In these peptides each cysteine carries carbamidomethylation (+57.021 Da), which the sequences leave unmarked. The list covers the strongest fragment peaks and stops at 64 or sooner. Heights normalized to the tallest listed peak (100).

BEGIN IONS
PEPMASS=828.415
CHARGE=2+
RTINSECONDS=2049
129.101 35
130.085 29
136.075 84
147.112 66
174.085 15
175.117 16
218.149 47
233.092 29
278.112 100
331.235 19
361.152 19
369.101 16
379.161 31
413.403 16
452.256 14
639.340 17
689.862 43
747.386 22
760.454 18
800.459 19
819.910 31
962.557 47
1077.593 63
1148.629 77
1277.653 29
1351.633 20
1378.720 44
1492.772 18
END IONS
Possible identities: {"YNTEADTTARTTLAK": "confident"}
Mods: none
Elemental formula: C69H114N20O27
Monoisotopic mass: 1654.8162 Da
Neutral mass: 1654.815 Da
Fragment assignments: 129.10 is y(1)-H2O | 130.09 is y(1)-NH3 | 136.08 is immonium Y | 147.11 is y(1) | 218.15 is y(2) | 278.11 is b(2) | 331.24 is y(3) | 361.15 is b(3)-H2O | 379.16 is b(3) | 639.34 is y(12)++ | 689.86 is y(13)++ | 760.45 is y(7) | 819.91 is precursor-NH3++ | 962.56 is y(9) | 1077.59 is y(10) | 1148.63 is y(11) | 1277.65 is y(12) | 1378.72 is y(13) | 1492.77 is y(14)

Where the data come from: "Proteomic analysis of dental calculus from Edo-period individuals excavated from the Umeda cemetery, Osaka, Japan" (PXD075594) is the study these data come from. Sample details: organism: Homo sapiens; material: dental calculus (archaeological). The digest was prepared with trypsin. Note that the data were acquired on Q Exactive Plus with HCD fragmentation.